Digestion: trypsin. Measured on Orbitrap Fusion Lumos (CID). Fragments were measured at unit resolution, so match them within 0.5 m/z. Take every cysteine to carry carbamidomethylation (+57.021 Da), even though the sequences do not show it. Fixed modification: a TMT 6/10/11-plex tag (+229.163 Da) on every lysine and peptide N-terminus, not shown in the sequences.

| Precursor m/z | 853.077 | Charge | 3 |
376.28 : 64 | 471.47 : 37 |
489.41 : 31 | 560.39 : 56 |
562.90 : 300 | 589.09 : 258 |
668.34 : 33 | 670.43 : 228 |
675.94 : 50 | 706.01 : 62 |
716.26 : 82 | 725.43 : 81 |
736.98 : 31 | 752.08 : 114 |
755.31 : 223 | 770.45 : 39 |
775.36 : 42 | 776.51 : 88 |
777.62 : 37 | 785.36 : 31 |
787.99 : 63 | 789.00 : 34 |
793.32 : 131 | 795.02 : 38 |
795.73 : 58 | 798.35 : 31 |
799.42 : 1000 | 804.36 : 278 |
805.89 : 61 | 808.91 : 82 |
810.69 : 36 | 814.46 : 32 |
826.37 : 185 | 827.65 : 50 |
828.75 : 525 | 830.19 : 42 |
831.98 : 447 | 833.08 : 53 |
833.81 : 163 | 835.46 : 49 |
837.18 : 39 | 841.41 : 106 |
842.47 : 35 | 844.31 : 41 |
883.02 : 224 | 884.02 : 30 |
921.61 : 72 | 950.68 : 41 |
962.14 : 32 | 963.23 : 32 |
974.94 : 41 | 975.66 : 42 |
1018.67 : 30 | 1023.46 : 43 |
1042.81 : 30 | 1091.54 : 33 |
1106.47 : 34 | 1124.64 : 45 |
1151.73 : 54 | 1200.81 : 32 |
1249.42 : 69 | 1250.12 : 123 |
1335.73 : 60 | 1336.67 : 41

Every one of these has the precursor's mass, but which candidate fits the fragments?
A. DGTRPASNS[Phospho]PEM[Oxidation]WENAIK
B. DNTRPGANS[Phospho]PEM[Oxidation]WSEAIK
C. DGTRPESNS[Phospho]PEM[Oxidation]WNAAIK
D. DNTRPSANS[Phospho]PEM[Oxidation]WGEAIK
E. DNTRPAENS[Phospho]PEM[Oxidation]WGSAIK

B, sequence DNTRPGANS[Phospho]PEM[Oxidation]WSEAIK.

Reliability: 99%
Fragment ions:
y1 +K	376.28
y2 +I	489.41
y5 +SEA	776.51
y9	1335.73
y9++	668.34
y10++ +S[Phospho]	752.08
y11++ +N	808.91
y12++ +A	844.31
y14++ +PG	921.61
b12++	798.35
b9-H3PO4	1124.64
b9-H3PO4++	562.90
b11-H3PO4++	675.94
b17-H3PO4++	1042.81
y5 13C	777.62
y9 13C	1336.67